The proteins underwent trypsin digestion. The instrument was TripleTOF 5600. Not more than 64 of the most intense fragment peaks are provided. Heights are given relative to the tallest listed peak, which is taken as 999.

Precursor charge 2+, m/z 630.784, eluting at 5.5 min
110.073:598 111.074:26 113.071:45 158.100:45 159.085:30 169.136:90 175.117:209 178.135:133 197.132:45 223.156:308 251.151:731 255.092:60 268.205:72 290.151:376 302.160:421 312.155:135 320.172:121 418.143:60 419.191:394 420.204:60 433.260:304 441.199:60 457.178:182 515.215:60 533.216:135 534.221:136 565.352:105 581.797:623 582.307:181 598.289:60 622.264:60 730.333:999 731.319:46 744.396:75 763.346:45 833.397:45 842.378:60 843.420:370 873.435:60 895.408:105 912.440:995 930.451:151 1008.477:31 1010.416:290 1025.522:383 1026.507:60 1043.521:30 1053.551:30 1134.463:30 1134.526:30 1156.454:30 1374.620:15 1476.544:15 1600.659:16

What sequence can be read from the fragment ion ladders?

Given a precursor m/z of 630.784 and a charge of 2+, the neutral mass equals 1259.553 Da.

y ions, from the C-terminus, starting at water plus a proton (19.018):
y1 175.117: +156.099 = R
y2 290.151: +115.034 = D
y3 419.191: +129.040 = E
y4 534.221: +115.030 = D
y6 730.333: +196.112 = a gap, perhaps P + V
y7 843.420: +113.087 = L/I
y8 1010.416: +166.996 = S(+79.97)
Taking the last y ion from MH+ leaves 250.14 = a gap, perhaps H + L/I

The b ladder begins at 1.007 (a proton) and is read from the N-terminus:
b2 251.151: +250.144 = a gap, perhaps H + L/I
b3 418.143: +166.992 = S(+79.97)
b(n) 842.378: +424.235 = a gap, left open
Last b ion to whole peptide (MH+, less water): 400.17 = a gap, left open

The steps fix [gap 250.144]S(ph)L[gap 196.112]DEDR, where a mass stands for residues that they leave open. Each L may be isoleucine.

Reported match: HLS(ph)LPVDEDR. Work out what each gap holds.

250.144 Da is HL, whose residues add up to 250.143.
196.112 Da is PV, whose residues add up to 196.121.
Calculated mass 1259.555 Da; observed 1259.553 Da.

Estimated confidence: 99%
Assignments: 110.073: imm(H), 111.074: imm(H) 13C, 175.117: y1, 223.156: a2, 251.151: b2, 290.151: y2, 312.155: int. PVD, 320.172: b3-H3PO4, 418.143: b3, 419.191: y3, 433.260: b4-H3PO4, 441.199: int. PVDE, 534.221: y4, 581.797: precursor-H3PO4 2+, 622.264: precursor-NH3 2+, 730.333: y6, 744.396: b7-H3PO4, 842.378: b7, 843.420: y7, 873.435: b8-H3PO4, 912.440: y8-H3PO4, 1010.416: y8, 1025.522: y9-H3PO4